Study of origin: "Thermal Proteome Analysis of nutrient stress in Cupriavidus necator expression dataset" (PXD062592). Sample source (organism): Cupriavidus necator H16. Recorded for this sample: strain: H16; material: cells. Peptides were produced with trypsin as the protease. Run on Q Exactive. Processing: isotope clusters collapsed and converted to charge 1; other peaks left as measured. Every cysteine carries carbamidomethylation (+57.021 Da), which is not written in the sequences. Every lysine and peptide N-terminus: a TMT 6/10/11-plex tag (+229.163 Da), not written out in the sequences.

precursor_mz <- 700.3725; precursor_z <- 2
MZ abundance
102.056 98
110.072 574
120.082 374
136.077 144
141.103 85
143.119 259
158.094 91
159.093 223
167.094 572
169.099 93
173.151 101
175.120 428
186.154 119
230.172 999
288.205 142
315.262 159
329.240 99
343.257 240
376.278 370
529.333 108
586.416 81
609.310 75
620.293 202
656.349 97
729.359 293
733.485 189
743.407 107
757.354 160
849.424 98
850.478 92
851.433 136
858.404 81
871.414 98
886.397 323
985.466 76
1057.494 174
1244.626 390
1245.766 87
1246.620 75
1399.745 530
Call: LWYTGPMFR
Match confidence: high, 99%
Competing matches: -
Modified residues: only the fixed ones
Molecular formula: C65[13C]4H99N14[15N]O14S
Calculated mass: 1398.7321 Da
Share of listed intensity explained: 42%
Backbone bonds with an ion: 4 of 8
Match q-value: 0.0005
Measured neutral mass: 1398.730 Da
Residues whose order the peaks leave open: Y3-G5, P6-F8
What each peak is:
  175.120 y1
  871.414 y7
  1057.494 y8
  343.257 b1
  529.333 b2
  850.478 b5
  158.094 y1-NH3
  315.262 a1
  1399.745 parent
  120.082 immonium F
  136.077 immonium Y
  159.093 immonium W
  230.172 tag ion